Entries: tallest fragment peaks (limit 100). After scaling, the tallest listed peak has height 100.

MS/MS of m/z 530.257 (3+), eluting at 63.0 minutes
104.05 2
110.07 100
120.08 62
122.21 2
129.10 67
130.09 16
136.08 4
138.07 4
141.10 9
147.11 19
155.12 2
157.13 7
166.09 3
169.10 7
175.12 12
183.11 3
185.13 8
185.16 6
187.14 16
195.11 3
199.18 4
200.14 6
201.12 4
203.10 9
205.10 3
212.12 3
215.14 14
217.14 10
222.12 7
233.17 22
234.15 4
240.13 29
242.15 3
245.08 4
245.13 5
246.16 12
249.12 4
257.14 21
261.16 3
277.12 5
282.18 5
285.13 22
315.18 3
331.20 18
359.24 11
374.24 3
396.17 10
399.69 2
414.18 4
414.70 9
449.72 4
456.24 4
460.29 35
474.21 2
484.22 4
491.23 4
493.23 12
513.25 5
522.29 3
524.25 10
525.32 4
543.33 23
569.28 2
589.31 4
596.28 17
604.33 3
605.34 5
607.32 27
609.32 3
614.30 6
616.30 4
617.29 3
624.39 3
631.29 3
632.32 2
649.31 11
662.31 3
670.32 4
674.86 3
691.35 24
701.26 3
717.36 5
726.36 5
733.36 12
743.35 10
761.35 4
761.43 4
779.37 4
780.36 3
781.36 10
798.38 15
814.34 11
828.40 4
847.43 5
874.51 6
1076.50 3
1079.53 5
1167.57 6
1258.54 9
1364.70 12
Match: HFEVTFHSLC[Carbamidomethyl]PSK
Confidence: near certain
Other contenders: none close
Chemical formula: C72H105N19O20S; Calculated monoisotopic mass: 1587.7504 Da; Explained intensity: 50%; Cleavages seen: 12 of 12; Measured neutral mass: 1587.749 Da; Stretches of unproven order: none
Marked peaks: {"y1": 147.11, "y2": 234.15, "y3": 331.20, "y4": 491.23, "y6": 691.35, "y7": 828.40, "y7^2": 414.70, "y9": 1076.50, "y12^2": 726.36, "b2": 285.13, "b3": 414.18, "b4": 513.25, "b5": 614.30, "b6": 761.35, "b7^2": 449.72, "b8^2": 493.23, "b10": 1258.54, "y1-H2O": 129.10, "y1-NH3": 130.09, "y4-NH3": 474.21, "b3-H2O": 396.17, "b5-H2O": 596.28, "b6-H2O": 743.35, "b8-H2O^2": 484.22, "a2": 257.14, "parent-H2O^3": 524.25, "int VT-H2O": 183.11, "int VT": 201.12, "int TF": 249.12, "int FE": 277.12, "Imm-H": 110.07, "Imm-F": 120.08}

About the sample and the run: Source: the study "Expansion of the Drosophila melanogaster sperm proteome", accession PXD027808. Material from Drosophila melanogaster was analysed. Sample conditions: strain: w1118; material: sperm from seminal vesicles; time: 7 days old; medium: cornmeal medium. Digestion: trypsin. The mass spectrometer used for acquisition was Q Exactive.